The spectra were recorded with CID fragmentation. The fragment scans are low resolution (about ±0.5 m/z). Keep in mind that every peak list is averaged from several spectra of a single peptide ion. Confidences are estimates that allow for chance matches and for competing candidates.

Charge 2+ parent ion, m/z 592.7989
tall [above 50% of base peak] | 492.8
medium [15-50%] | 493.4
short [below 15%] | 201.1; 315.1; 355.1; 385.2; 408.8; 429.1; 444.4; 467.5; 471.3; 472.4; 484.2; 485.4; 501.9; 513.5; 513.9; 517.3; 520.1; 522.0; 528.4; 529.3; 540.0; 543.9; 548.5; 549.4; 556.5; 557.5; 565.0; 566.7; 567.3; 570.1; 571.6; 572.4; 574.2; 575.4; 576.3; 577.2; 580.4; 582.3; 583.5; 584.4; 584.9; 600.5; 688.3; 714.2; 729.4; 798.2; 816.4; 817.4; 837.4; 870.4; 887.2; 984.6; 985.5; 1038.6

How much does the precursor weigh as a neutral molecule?
Evaluating 2 × (m/z − 1.00728) gives 1183.583 Da.

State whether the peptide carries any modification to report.
None.

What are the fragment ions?
y4 at 471.3 | y7 at 816.4 | y7²⁺ at 408.8 | y9 at 984.6 | y9²⁺ at 492.8 | y5-H2O at 582.3 | y10-H2O²⁺ at 548.5 | b9²⁺ or y9-H2O²⁺ at 484.2 | y4 13C at 472.4 | y7 13C at 817.4 | y9 13C at 985.5

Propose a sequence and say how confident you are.
AEPASEERPAK (almost certain, 99%)

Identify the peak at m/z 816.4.
m/z 816.4 is labelled y7, which refers to the last 7 residues (SEERPAK), charge 1+.

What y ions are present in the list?
y4, y7 and y9.